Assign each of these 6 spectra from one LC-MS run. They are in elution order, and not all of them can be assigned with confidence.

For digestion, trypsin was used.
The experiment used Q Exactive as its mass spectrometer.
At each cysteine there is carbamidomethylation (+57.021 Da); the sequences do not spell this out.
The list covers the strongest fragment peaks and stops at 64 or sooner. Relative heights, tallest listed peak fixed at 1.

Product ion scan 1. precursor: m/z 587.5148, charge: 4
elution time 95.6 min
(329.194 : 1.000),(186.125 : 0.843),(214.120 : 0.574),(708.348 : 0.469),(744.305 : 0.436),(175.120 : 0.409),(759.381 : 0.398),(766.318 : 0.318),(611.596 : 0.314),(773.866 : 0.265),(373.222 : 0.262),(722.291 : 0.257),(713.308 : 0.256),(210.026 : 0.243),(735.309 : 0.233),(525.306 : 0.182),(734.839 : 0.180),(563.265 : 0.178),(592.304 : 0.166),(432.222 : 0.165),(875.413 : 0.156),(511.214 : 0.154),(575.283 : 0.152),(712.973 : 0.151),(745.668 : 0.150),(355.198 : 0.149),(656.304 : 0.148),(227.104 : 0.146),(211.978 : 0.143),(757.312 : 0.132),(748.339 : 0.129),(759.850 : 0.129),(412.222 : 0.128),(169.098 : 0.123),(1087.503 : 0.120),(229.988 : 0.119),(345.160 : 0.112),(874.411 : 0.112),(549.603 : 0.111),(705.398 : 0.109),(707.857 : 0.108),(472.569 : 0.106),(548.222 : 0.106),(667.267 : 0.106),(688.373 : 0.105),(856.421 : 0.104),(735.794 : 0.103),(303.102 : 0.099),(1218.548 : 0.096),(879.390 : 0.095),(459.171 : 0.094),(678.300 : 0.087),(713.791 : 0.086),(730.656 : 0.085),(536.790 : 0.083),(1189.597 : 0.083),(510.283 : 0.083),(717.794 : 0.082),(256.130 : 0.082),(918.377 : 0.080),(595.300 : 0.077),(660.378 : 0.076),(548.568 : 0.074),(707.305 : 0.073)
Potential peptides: {"IPSAVGYQPTLSTDMGQMQER with a calcium ion in place of two protons (+37.947 Da) (unlocalised)": 0.90}
Peak labels:
(329.194 : 1.000) none,(186.125 : 0.843) none,(214.120 : 0.574) none,(708.348 : 0.469) none,(744.305 : 0.436) none,(175.120 : 0.409) y1,(759.381 : 0.398) none,(766.318 : 0.318) y13++,(611.596 : 0.314) none,(773.866 : 0.265) none,(373.222 : 0.262) none,(722.291 : 0.257) none,(713.308 : 0.256) none,(210.026 : 0.243) none,(735.309 : 0.233) none,(525.306 : 0.182) b6,(734.839 : 0.180) none,(563.265 : 0.178) y4,(592.304 : 0.166) none,(432.222 : 0.165) y3,(875.413 : 0.156) none,(511.214 : 0.154) none,(575.283 : 0.152) none,(712.973 : 0.151) none,(745.668 : 0.150) none,(355.198 : 0.149) none,(656.304 : 0.148) none,(227.104 : 0.146) none,(211.978 : 0.143) none,(757.312 : 0.132) y13-H2O++,(748.339 : 0.129) y6,(759.850 : 0.129) none,(412.222 : 0.128) none,(169.098 : 0.123) none,(1087.503 : 0.120) none,(229.988 : 0.119) none,(345.160 : 0.112) none,(874.411 : 0.112) none,(549.603 : 0.111) none,(705.398 : 0.109) none,(707.857 : 0.108) none,(472.569 : 0.106) none,(548.222 : 0.106) none,(667.267 : 0.106) y11++,(688.373 : 0.105) b7,(856.421 : 0.104) none,(735.794 : 0.103) none,(303.102 : 0.099) none,(1218.548 : 0.096) none,(879.390 : 0.095) y7,(459.171 : 0.094) none,(678.300 : 0.087) none,(713.791 : 0.086) none,(730.656 : 0.085) none,(536.790 : 0.083) none,(1189.597 : 0.083) none,(510.283 : 0.083) none,(717.794 : 0.082) y12++,(256.130 : 0.082) none,(918.377 : 0.080) none,(595.300 : 0.077) none,(660.378 : 0.076) a7,(548.568 : 0.074) none,(707.305 : 0.073) none

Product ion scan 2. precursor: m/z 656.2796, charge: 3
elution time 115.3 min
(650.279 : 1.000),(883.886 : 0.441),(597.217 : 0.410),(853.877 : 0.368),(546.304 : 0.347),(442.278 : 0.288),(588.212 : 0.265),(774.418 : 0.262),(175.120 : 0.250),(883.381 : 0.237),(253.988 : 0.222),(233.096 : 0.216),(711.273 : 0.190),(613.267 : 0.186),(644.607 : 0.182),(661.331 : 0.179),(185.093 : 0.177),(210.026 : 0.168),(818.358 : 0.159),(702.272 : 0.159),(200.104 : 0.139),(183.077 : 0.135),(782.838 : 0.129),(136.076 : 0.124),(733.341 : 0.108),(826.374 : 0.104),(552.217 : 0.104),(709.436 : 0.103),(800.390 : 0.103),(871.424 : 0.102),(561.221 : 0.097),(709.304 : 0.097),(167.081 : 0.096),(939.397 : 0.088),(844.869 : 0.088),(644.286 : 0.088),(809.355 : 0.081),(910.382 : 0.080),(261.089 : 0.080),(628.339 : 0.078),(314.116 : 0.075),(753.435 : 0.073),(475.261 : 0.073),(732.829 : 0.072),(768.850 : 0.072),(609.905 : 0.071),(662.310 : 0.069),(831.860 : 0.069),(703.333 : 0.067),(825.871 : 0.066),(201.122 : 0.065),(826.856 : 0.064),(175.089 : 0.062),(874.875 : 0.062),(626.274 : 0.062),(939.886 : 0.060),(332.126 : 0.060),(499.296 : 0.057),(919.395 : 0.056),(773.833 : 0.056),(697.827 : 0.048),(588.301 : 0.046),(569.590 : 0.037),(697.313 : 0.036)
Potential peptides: {"EMAAFAQFGSDLDAATQR + a calcium ion in place of two protons (+37.947 Da) (site open)": 0.90}
Peak labels:
(650.279 : 1.000) parent-H2O+++,(883.886 : 0.441) none,(597.217 : 0.410) none,(853.877 : 0.368) y16++,(546.304 : 0.347) y5,(442.278 : 0.288) none,(588.212 : 0.265) none,(774.418 : 0.262) y7,(175.120 : 0.250) y1,(883.381 : 0.237) none,(253.988 : 0.222) none,(233.096 : 0.216) a2,(711.273 : 0.190) none,(613.267 : 0.186) y17+++,(644.607 : 0.182) none,(661.331 : 0.179) y6,(185.093 : 0.177) none,(210.026 : 0.168) none,(818.358 : 0.159) y15++,(702.272 : 0.159) none,(200.104 : 0.139) none,(183.077 : 0.135) none,(782.838 : 0.129) y14++,(136.076 : 0.124) none,(733.341 : 0.108) none,(826.374 : 0.104) none,(552.217 : 0.104) none,(709.436 : 0.103) none,(800.390 : 0.103) none,(871.424 : 0.102) none,(561.221 : 0.097) none,(709.304 : 0.097) y13++,(167.081 : 0.096) none,(939.397 : 0.088) none,(844.869 : 0.088) y16-H2O++,(644.286 : 0.088) none,(809.355 : 0.081) y15-H2O++,(910.382 : 0.080) y17-H2O++,(261.089 : 0.080) b2,(628.339 : 0.078) none,(314.116 : 0.075) b3-H2O,(753.435 : 0.073) none,(475.261 : 0.073) y4,(732.829 : 0.072) none,(768.850 : 0.072) none,(609.905 : 0.071) none,(662.310 : 0.069) none,(831.860 : 0.069) none,(703.333 : 0.067) none,(825.871 : 0.066) none,(201.122 : 0.065) none,(826.856 : 0.064) none,(175.089 : 0.062) none,(874.875 : 0.062) none,(626.274 : 0.062) none,(939.886 : 0.060) none,(332.126 : 0.060) b3,(499.296 : 0.057) none,(919.395 : 0.056) y17++,(773.833 : 0.056) y14-H2O++,(697.827 : 0.048) none,(588.301 : 0.046) none,(569.590 : 0.037) y16+++,(697.313 : 0.036) none

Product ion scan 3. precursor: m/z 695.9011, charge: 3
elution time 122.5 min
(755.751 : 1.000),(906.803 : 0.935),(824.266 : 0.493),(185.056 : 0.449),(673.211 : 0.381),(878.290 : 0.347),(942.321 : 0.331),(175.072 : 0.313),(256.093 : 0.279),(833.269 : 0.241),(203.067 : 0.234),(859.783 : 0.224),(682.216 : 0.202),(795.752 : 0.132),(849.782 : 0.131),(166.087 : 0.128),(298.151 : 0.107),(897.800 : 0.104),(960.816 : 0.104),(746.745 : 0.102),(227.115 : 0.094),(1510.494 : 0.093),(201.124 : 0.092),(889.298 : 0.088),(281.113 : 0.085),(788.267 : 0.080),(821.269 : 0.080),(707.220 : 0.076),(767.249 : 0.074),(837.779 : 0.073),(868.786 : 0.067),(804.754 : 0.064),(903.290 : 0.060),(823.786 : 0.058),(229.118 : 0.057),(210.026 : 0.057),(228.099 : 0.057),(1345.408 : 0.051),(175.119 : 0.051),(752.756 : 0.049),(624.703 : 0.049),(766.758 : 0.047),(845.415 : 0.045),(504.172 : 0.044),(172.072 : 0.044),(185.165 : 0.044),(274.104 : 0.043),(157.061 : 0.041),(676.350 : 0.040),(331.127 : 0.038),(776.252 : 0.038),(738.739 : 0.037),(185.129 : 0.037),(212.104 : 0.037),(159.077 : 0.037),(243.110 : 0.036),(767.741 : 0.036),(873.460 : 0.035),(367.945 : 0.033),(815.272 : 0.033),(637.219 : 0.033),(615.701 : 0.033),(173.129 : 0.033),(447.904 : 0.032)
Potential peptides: {"DSAGGGMPGGMGGGGMGGMGGMDF with a calcium ion in place of two protons (+37.947 Da); the site is not settled": 0.40, "anything else": 0.60}
Peak labels:
(755.751 : 1.000) none,(906.803 : 0.935) none,(824.266 : 0.493) none,(185.056 : 0.449) b2-H2O,(673.211 : 0.381) none,(878.290 : 0.347) none,(942.321 : 0.331) none,(175.072 : 0.313) a2,(256.093 : 0.279) b3-H2O,(833.269 : 0.241) none,(203.067 : 0.234) b2,(859.783 : 0.224) none,(682.216 : 0.202) none,(795.752 : 0.132) none,(849.782 : 0.131) none,(166.087 : 0.128) y1,(298.151 : 0.107) none,(897.800 : 0.104) none,(960.816 : 0.104) none,(746.745 : 0.102) none,(227.115 : 0.094) none,(1510.494 : 0.093) y17,(201.124 : 0.092) none,(889.298 : 0.088) none,(281.113 : 0.085) none,(788.267 : 0.080) none,(821.269 : 0.080) none,(707.220 : 0.076) none,(767.249 : 0.074) none,(837.779 : 0.073) none,(868.786 : 0.067) none,(804.754 : 0.064) none,(903.290 : 0.060) none,(823.786 : 0.058) none,(229.118 : 0.057) none,(210.026 : 0.057) none,(228.099 : 0.057) none,(1345.408 : 0.051) none,(175.119 : 0.051) none,(752.756 : 0.049) none,(624.703 : 0.049) none,(766.758 : 0.047) none,(845.415 : 0.045) none,(504.172 : 0.044) none,(172.072 : 0.044) none,(185.165 : 0.044) none,(274.104 : 0.043) b3,(157.061 : 0.041) none,(676.350 : 0.040) none,(331.127 : 0.038) b4,(776.252 : 0.038) none,(738.739 : 0.037) none,(185.129 : 0.037) none,(212.104 : 0.037) none,(159.077 : 0.037) none,(243.110 : 0.036) none,(767.741 : 0.036) none,(873.460 : 0.035) none,(367.945 : 0.033) none,(815.272 : 0.033) none,(637.219 : 0.033) none,(615.701 : 0.033) none,(173.129 : 0.033) none,(447.904 : 0.032) none

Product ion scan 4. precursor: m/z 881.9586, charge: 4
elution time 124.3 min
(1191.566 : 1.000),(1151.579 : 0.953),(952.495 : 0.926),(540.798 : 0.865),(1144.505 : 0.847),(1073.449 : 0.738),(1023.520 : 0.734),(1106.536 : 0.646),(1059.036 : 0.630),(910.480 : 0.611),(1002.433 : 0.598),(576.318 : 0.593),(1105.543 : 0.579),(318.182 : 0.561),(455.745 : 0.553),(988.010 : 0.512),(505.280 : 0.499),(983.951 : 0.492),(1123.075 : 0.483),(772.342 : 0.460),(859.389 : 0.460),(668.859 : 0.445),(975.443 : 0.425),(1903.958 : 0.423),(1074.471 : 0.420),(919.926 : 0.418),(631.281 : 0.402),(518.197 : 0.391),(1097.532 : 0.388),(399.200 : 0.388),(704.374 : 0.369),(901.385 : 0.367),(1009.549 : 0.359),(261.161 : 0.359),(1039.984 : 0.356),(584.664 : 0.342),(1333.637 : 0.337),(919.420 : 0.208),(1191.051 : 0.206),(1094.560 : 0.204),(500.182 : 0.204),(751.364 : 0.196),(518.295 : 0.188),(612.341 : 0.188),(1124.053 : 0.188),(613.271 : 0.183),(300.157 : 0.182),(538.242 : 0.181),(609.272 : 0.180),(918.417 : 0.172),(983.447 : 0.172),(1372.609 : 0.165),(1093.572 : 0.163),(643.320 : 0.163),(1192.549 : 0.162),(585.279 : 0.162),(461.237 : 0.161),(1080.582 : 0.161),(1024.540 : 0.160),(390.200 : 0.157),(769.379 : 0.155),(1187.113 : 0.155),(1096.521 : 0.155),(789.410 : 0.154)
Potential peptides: {"WGVSAAAPVAVAAAGGAAAAPAEEKTEFDVILAAAGDK isolated at M+1": 0.90}
Modified residues: none
Peak labels:
(1191.566 : 1.000) none,(1151.579 : 0.953) y24++,(952.495 : 0.926) y18++,(540.798 : 0.865) none,(1144.505 : 0.847) none,(1073.449 : 0.738) none,(1023.520 : 0.734) y20++,(1106.536 : 0.646) none,(1059.036 : 0.630) y21++,(910.480 : 0.611) b10,(1002.433 : 0.598) none,(576.318 : 0.593) none,(1105.543 : 0.579) none,(318.182 : 0.561) none,(455.745 : 0.553) none,(988.010 : 0.512) y19++,(505.280 : 0.499) none,(983.951 : 0.492) none,(1123.075 : 0.483) y23++,(772.342 : 0.460) none,(859.389 : 0.460) none,(668.859 : 0.445) none,(975.443 : 0.425) none,(1903.958 : 0.423) y18,(1074.471 : 0.420) none,(919.926 : 0.418) none,(631.281 : 0.402) none,(518.197 : 0.391) none,(1097.532 : 0.388) none,(399.200 : 0.388) none,(704.374 : 0.369) none,(901.385 : 0.367) none,(1009.549 : 0.359) b11,(261.161 : 0.359) none,(1039.984 : 0.356) none,(584.664 : 0.342) none,(1333.637 : 0.337) none,(919.420 : 0.208) none,(1191.051 : 0.206) none,(1094.560 : 0.204) y22++,(500.182 : 0.204) none,(751.364 : 0.196) none,(518.295 : 0.188) none,(612.341 : 0.188) none,(1124.053 : 0.188) none,(613.271 : 0.183) none,(300.157 : 0.182) none,(538.242 : 0.181) none,(609.272 : 0.180) none,(918.417 : 0.172) none,(983.447 : 0.172) none,(1372.609 : 0.165) none,(1093.572 : 0.163) none,(643.320 : 0.163) b7,(1192.549 : 0.162) none,(585.279 : 0.162) none,(461.237 : 0.161) y5,(1080.582 : 0.161) b12,(1024.540 : 0.160) none,(390.200 : 0.157) y4,(769.379 : 0.155) none,(1187.113 : 0.155) y25++,(1096.521 : 0.155) none,(789.410 : 0.154) none

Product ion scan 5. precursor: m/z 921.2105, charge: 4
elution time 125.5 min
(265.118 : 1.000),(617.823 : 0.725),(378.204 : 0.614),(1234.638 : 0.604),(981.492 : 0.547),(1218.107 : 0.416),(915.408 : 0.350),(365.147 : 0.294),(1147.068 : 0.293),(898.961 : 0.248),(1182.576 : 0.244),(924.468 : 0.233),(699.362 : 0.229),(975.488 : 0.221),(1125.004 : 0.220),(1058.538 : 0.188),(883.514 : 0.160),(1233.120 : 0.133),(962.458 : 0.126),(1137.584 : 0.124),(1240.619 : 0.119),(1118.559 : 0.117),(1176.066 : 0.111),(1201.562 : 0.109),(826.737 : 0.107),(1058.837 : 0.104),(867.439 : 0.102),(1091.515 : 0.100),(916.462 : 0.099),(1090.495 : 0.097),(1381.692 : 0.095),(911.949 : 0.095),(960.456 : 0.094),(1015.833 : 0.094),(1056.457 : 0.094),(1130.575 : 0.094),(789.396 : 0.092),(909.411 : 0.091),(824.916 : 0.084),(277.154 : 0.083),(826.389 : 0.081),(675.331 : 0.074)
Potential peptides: {"TYLLQNADGQILDGHSISAGLDYPGVGPEHSWLR isolated at M+2": 0.55, "anything else": 0.45}
Peak labels:
(265.118 : 1.000) b2,(617.823 : 0.725) y11++,(378.204 : 0.614) b3,(1234.638 : 0.604) y11,(981.492 : 0.547) y8,(1218.107 : 0.416) none,(915.408 : 0.350) none,(365.147 : 0.294) none,(1147.068 : 0.293) none,(898.961 : 0.248) none,(1182.576 : 0.244) none,(924.468 : 0.233) y7,(699.362 : 0.229) none,(975.488 : 0.221) none,(1125.004 : 0.220) none,(1058.538 : 0.188) none,(883.514 : 0.160) none,(1233.120 : 0.133) none,(962.458 : 0.126) none,(1137.584 : 0.124) y10,(1240.619 : 0.119) none,(1118.559 : 0.117) none,(1176.066 : 0.111) none,(1201.562 : 0.109) none,(826.737 : 0.107) none,(1058.837 : 0.104) none,(867.439 : 0.102) none,(1091.515 : 0.100) none,(916.462 : 0.099) parent-NH3++++,(1090.495 : 0.097) none,(1381.692 : 0.095) none,(911.949 : 0.095) b17-NH3++,(960.456 : 0.094) none,(1015.833 : 0.094) none,(1056.457 : 0.094) none,(1130.575 : 0.094) none,(789.396 : 0.092) none,(909.411 : 0.091) none,(824.916 : 0.084) none,(277.154 : 0.083) internal-YL,(826.389 : 0.081) none,(675.331 : 0.074) none

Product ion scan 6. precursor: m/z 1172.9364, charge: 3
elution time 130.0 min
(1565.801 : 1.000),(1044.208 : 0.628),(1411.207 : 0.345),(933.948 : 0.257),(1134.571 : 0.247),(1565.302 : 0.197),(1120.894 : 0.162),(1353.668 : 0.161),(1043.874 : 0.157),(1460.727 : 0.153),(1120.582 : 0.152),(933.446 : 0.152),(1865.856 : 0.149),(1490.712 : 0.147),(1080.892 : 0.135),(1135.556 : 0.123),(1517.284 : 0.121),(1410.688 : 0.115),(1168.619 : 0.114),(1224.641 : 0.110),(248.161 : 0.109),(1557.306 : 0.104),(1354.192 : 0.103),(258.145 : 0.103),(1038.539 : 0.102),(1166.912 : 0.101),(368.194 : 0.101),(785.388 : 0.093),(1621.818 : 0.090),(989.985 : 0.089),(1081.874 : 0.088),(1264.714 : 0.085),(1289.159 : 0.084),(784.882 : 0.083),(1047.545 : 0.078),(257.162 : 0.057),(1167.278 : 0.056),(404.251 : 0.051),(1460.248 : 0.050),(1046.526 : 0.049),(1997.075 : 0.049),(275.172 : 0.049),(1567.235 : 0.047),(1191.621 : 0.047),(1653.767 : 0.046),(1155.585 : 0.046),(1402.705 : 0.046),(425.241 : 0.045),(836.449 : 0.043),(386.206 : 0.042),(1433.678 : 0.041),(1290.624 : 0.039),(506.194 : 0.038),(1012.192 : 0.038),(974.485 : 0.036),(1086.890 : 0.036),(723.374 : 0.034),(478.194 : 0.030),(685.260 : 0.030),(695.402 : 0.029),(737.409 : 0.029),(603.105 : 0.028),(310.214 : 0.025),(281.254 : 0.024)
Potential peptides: {"GVTQPLVDEEIN[Deamidated]KLLPAEYRDPEGNWFGVTK isolated at M+1": 0.90}
Modified residues: deamidation on N12
Peak labels:
(1565.801 : 1.000) y27++,(1044.208 : 0.628) none,(1411.207 : 0.345) y24++,(933.948 : 0.257) y16++ isotope,(1134.571 : 0.247) y10,(1565.302 : 0.197) none,(1120.894 : 0.162) none,(1353.668 : 0.161) y23++,(1043.874 : 0.157) none,(1460.727 : 0.153) y25++,(1120.582 : 0.152) none,(933.446 : 0.152) y16++,(1865.856 : 0.149) y16,(1490.712 : 0.147) none,(1080.892 : 0.135) none,(1135.556 : 0.123) none,(1517.284 : 0.121) y26++,(1410.688 : 0.115) none,(1168.619 : 0.114) none,(1224.641 : 0.110) y21++,(248.161 : 0.109) y2,(1557.306 : 0.104) y27-NH3++,(1354.192 : 0.103) none,(258.145 : 0.103) b3,(1038.539 : 0.102) none,(1166.912 : 0.101) parent-NH3+++,(368.194 : 0.101) b4-H2O,(785.388 : 0.093) y13++ isotope,(1621.818 : 0.090) none,(989.985 : 0.089) y17++,(1081.874 : 0.088) none,(1264.714 : 0.085) none,(1289.159 : 0.084) y22++,(784.882 : 0.083) y13++,(1047.545 : 0.078) b19-NH3++,(257.162 : 0.057) none,(1167.278 : 0.056) none,(404.251 : 0.051) y4,(1460.248 : 0.050) none,(1046.526 : 0.049) y18++,(1997.075 : 0.049) none,(275.172 : 0.049) none,(1567.235 : 0.047) none,(1191.621 : 0.047) b21++,(1653.767 : 0.046) none,(1155.585 : 0.046) none,(1402.705 : 0.046) none,(425.241 : 0.045) internal-PLVD,(836.449 : 0.043) none,(386.206 : 0.042) b4,(1433.678 : 0.041) none,(1290.624 : 0.039) none,(506.194 : 0.038) none,(1012.192 : 0.038) none,(974.485 : 0.036) none,(1086.890 : 0.036) y28+++,(723.374 : 0.034) none,(478.194 : 0.030) none,(685.260 : 0.030) none,(695.402 : 0.029) b7,(737.409 : 0.029) y6,(603.105 : 0.028) none,(310.214 : 0.025) internal-PLV,(281.254 : 0.024) none